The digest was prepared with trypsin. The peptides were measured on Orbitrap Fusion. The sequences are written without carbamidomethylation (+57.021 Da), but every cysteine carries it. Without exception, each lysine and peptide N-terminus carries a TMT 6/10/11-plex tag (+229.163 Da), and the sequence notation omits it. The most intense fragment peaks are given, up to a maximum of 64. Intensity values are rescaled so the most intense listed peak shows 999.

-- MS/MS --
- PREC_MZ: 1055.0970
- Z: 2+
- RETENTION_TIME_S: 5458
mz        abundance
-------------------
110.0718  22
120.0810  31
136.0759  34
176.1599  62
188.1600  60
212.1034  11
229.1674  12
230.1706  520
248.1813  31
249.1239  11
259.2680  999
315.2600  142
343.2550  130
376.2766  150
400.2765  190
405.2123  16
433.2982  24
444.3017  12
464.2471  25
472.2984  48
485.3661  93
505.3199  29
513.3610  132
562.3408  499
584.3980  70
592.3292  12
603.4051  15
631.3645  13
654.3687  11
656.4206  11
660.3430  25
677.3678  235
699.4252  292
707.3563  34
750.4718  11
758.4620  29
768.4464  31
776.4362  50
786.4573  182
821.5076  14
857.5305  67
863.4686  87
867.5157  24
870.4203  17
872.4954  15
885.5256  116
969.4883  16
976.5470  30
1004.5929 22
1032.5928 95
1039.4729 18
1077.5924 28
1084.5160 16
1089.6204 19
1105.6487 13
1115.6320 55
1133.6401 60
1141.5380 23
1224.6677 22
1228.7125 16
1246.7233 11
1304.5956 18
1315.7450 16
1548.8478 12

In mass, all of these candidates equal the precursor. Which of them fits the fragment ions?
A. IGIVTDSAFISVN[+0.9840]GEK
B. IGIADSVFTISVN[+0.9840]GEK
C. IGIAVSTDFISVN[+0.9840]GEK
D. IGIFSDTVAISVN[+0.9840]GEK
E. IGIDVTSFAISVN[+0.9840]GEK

Answer: B

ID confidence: 0.99
Identified fragments: immonium F (120.0810) | cleaved tag (230.1706) | internal FT (249.1239) | a1 (315.2600) | b1 (343.2550) | y1 (376.2766) | b2 (400.2765) | a3 (485.3661) | y2 (505.3199) | b3 (513.3610) | y3 (562.3408) | b4 (584.3980) | y4-NH3 (660.3430) | y4 (677.3678) | b5 (699.4252) | a6 (758.4620) | b6-H2O (768.4464) | y5 (776.4362) | b6 (786.4573) | a7 (857.5305) | y6 (863.4686) | b7-H2O (867.5157) | b7 (885.5256) | y7 (976.5470) | a8 (1004.5929) | b8 (1032.5928) | y8 (1077.5924) | a9 (1105.6487) | b9-H2O (1115.6320) | b9 (1133.6401) | y9 (1224.6677) | b10-H2O (1228.7125) | b10 (1246.7233) | b11-H2O (1315.7450)